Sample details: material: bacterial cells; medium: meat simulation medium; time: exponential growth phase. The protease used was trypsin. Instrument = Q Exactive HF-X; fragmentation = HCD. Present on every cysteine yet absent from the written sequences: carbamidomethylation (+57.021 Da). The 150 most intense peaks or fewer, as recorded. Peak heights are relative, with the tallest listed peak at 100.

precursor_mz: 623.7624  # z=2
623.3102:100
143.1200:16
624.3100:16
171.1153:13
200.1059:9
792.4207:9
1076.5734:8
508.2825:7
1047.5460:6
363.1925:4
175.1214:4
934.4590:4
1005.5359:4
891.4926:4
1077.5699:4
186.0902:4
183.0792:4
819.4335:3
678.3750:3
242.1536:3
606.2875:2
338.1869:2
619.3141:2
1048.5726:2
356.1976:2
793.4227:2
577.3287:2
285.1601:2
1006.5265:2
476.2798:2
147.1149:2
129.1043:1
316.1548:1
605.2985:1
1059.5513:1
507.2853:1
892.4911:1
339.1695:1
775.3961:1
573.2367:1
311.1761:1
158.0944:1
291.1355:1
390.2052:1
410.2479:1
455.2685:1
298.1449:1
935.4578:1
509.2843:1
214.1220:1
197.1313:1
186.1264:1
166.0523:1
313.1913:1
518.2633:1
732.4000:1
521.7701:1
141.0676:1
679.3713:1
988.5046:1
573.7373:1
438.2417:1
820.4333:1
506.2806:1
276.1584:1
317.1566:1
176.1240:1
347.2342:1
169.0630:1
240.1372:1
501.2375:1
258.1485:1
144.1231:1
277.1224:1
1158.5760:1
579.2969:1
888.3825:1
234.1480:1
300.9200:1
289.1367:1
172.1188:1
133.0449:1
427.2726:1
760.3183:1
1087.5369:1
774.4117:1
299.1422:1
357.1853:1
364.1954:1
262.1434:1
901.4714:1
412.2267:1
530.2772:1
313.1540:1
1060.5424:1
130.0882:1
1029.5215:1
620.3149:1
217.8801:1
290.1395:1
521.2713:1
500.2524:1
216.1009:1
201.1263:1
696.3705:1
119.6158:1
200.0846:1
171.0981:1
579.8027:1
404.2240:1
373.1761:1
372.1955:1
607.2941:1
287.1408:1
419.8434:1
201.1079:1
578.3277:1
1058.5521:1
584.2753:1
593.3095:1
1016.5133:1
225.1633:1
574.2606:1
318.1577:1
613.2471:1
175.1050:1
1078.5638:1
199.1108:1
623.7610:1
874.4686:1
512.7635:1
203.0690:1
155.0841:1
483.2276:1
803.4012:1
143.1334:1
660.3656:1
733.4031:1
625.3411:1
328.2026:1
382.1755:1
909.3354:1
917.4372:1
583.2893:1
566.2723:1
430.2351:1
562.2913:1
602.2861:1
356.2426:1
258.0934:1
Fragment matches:
m/z 175.12: y1 +R
m/z 338.19: y2 +Y
m/z 613.25: y4 +CD
m/z 760.32: y5 +F
m/z 888.38: y6 +Q
m/z 573.24: y8^2+ +PC
m/z 199.11: b2 +TP
m/z 909.34: b7
m/z 158.09: y1-17
m/z 171.12: a2
m/z 623.76: prec^2+
m/z 133.04: immonium C(cam)
m/z 172.12: a2 iso1
m/z 176.12: y1 iso1
m/z 573.74: y8^2+ iso1
Candidate: TPCQFCDYR - 0.90
Chemical formula: C52H75N15O17S2
Theoretical neutral mass: 1245.4907 Da
Precursor mass error: +15.7 ppm
Matched intensity: 8%
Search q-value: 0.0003
Organism: Brochothrix thermosphacta
Neutral mass: 1245.510 Da
Probably co-isolated: AVANVNTTISEK, 2+, precursor 623.84. Ions: y1 147.11, b3 242.15, y2 276.16, b4 356.20, y3 363.19, b5 455.27, y4 476.28, y5 577.33, y6 678.38, y7 792.42, y8 891.49, y9 1005.54, y10 1076.57